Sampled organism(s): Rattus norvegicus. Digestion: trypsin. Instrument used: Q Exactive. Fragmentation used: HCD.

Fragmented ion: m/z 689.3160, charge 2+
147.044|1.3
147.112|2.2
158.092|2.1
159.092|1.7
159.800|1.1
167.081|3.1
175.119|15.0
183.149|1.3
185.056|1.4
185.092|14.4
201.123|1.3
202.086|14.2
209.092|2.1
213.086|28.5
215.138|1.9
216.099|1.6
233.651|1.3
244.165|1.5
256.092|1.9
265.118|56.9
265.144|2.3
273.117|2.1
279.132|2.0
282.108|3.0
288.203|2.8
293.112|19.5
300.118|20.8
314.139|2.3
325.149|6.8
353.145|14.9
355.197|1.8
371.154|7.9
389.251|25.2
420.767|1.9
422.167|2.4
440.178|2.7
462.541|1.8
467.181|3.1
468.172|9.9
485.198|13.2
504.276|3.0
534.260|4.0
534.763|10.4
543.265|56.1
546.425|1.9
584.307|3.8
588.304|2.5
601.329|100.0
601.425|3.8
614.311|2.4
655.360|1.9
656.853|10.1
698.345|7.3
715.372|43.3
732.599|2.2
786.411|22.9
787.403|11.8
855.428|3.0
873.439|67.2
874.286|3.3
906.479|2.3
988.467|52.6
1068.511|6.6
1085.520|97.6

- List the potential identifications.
  YEPDSANPDTLR - 99%

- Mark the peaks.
  175.119 → y1+
288.203 → y2+
389.251 → y3+
504.276 → y4+
601.329 → y5+
715.372 → y6+
786.411 → y7+
873.439 → y8+
988.467 → y9+
1085.520 → y10+
543.265 → y10++
293.112 → b2+
158.092 → y1-NH3+
584.307 → y5-NH3+
698.345 → y6-NH3+
855.428 → y8-H2O+
534.260 → y10-H2O++
265.118 → a2+
185.092 → int. PD-CO
213.086 → int. PD
215.138 → int. TL
273.117 → int. SAN
282.108 → int. PDS-H2O
300.118 → int. PDS
371.154 → int. PDSA
485.198 → int. PDSAN